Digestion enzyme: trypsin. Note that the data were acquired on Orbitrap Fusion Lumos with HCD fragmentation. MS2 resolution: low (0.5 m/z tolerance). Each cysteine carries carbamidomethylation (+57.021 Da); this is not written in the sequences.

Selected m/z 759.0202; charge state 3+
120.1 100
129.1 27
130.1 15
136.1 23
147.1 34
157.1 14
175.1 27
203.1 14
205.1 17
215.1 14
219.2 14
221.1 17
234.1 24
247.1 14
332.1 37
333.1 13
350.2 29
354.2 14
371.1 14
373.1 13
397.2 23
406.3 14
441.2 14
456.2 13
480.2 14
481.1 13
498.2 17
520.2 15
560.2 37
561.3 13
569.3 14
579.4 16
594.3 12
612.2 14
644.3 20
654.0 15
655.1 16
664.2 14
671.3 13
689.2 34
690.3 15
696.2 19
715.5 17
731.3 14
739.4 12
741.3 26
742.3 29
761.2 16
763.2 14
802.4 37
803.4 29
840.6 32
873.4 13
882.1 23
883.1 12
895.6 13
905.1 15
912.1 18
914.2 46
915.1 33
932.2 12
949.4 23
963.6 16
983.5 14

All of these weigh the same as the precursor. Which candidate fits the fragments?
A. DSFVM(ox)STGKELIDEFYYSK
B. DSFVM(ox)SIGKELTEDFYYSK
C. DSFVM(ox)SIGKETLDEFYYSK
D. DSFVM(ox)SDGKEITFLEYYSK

D: DSFVM(ox)SDGKEITFLEYYSK. Matched b and y ions stand at 11 for A, 11 for B, 10 for C and 15 for D.

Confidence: secure, 99%
Assignments:
120.1 → Imm-F
129.1 → y1-H2O
136.1 → Imm-Y
147.1 → y1
175.1 → a2
203.1 → b2
234.1 → y2
332.1 → b3-H2O
350.2 → b3
397.2 → y3
560.2 → y4
561.3 → y4 iso1
671.3 → y5-H2O
689.2 → y5
690.3 → y5 iso1
739.4 → y12^2+
802.4 → y6
840.6 → y14^2+
914.2 → y15^2+
949.4 → y7
963.6 → y16^2+
983.5 → b9